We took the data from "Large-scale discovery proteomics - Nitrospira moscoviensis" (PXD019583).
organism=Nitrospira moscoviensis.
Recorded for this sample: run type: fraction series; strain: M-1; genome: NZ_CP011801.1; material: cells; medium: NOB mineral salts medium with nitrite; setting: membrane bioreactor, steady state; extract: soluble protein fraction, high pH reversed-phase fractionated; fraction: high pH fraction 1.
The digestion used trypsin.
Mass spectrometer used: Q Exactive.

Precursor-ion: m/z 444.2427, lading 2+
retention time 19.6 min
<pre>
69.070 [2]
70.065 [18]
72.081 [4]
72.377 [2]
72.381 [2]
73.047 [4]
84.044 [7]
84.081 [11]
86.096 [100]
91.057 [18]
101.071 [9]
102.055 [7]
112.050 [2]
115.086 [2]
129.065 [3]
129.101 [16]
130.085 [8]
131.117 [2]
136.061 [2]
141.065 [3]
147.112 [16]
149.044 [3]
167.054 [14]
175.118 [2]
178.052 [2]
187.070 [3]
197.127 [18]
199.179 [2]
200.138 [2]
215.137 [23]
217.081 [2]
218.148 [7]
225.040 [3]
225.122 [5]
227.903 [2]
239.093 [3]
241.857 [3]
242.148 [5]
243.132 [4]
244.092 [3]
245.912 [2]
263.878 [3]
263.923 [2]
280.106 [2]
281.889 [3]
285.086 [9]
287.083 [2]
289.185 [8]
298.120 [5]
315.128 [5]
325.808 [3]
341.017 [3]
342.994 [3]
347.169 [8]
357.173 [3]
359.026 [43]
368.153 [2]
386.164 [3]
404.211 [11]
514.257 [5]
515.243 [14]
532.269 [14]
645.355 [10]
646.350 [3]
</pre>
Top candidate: ELIQDAAK
Certainty: 99%
PTMs: none
Bond coverage: 6 of 7
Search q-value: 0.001
Organism: Nitrospira moscoviensis
Matched peaks: [(147.11, "y1 +K"), (218.15, "y2 +A"), (289.19, "y3 +A"), (404.21, "y4 +D"), (532.27, "y5 +Q"), (645.36, "y6 +I"), (243.13, "b2 +EL"), (129.10, "y1-H2O"), (130.09, "y1-NH3"), (200.14, "y2-H2O"), (514.26, "y5-H2O"), (515.24, "y5-NH3"), (225.12, "b2-H2O"), (102.06, "a1"), (215.14, "a2"), (187.07, "int DA"), (242.15, "int IQ"), (244.09, "int QD"), (315.13, "int QDA"), (357.17, "int IQD"), (386.16, "int QDAA"), (84.04, "Imm-E-H2O"), (84.08, "Imm-K-NH3"), (86.10, "Imm-L/I"), (101.07, "Imm-Q")]